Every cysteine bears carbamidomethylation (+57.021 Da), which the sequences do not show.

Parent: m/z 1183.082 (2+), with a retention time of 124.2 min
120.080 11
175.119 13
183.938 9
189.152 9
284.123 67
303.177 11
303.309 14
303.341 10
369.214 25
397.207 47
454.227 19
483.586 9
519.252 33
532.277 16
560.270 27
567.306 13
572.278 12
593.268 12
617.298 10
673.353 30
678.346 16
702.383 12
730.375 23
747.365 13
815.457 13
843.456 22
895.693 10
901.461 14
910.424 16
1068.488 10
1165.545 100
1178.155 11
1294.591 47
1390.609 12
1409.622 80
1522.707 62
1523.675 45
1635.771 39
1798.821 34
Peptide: GIPADIYLIDEPSAYLDSEQR
ID confidence: 99%
Modified residues: none
Intensity explained: 75%
From protein: Translation initiation factor RLI1 (RLI1, Q5AI20)
Termini: one end was not made by the enzyme
Annotation: 175.119 y1, 303.177 y2, 519.252 y4, 747.365 y6, 910.424 y7, 1068.488 y9, 1165.545 y10, 1294.591 y11, 1409.622 y12, 1522.707 y13, 1635.771 y14, 1798.821 y15, 454.227 b5, 567.306 b6, 730.375 b7, 843.456 b8, 702.383 a7, 284.123 internal-PAD, 397.207 internal-IPAD, 532.277 internal-PSAYL, 560.270 internal-PADIY, 673.353 internal-PADIYL

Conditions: The proteins underwent trypsin digestion. Ions fragmented via HCD.